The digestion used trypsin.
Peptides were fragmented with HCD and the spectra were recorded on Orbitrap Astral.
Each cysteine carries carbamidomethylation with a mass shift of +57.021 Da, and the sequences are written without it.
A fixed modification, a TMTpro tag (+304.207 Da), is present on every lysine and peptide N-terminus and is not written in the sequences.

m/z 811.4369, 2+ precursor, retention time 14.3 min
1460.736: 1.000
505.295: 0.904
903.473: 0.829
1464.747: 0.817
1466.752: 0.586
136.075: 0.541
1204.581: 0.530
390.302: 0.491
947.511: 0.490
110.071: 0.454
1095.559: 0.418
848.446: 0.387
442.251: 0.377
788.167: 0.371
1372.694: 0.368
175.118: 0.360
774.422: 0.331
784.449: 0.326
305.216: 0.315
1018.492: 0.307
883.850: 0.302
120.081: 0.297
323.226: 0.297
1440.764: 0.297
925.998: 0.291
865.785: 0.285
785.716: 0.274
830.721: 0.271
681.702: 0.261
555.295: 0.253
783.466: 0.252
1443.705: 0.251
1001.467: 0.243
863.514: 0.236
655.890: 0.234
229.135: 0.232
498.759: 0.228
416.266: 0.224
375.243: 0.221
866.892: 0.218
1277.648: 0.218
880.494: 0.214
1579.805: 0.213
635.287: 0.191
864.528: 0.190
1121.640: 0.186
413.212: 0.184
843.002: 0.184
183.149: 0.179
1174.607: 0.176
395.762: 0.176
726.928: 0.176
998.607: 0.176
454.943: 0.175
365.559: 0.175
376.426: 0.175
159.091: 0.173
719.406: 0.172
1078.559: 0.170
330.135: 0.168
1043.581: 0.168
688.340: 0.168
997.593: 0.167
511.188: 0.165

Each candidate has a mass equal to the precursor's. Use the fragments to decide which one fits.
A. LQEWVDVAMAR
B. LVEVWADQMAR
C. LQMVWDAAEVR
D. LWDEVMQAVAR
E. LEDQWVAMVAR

Final answer: D, LWDEVMQAVAR. Per candidate, the matched b and y ions number 2 for A, 2 for B, 2 for C, 11 for D and 3 for E.

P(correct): 0.99
Identified fragments:
159.091	imm(W)
175.118	y1
305.216	tag ion
390.302	a1
416.266	y4
719.406	b3
774.422	y7
848.446	b4
903.473	y8
947.511	b5
1001.467	y9-17
1018.492	y9
1078.559	b6
1204.581	y10
1277.648	b8